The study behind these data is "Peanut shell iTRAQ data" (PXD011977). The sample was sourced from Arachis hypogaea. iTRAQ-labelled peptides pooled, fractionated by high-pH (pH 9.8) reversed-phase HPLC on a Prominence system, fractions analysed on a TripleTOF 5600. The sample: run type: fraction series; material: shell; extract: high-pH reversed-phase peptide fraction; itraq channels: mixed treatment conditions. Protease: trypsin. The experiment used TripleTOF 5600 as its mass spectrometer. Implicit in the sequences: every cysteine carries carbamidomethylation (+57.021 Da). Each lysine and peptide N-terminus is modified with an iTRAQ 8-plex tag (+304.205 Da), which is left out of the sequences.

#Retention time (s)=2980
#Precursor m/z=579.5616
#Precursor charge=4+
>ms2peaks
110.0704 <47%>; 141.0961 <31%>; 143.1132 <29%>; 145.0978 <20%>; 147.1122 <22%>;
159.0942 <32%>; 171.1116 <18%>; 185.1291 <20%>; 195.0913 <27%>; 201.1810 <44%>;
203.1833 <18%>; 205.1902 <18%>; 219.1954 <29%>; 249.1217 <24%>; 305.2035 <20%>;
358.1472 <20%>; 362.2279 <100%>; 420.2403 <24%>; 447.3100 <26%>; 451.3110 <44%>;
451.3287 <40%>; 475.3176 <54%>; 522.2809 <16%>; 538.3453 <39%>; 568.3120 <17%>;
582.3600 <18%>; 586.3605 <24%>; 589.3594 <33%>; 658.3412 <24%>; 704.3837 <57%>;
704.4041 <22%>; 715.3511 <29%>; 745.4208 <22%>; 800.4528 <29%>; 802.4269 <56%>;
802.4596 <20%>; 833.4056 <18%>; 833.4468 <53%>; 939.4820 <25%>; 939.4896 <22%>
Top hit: GINDELAVFLHGYMK (confident, 99%)
PTMs: only the fixed ones
Mass error: -18.6 ppm
Matched intensity: 47%
Cleavages seen: 10 of 14
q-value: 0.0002
Neutral mass: 2314.217 Da
Order not shown by the fragments: L6-L10
Explained peaks: 110.07 immonium H | 171.11 AV internal | 185.13 LA internal | 195.09 HG internal | 358.15 HGY internal | 362.23 b(1) | 447.31 a(2) | 451.31 y(1) | 475.32 b(2) | 582.36 y(2) | 589.36 b(3) | 704.38 b(4) | 745.42 y(3) | 802.46 y(4) | 833.45 b(5) | 939.49 y(5)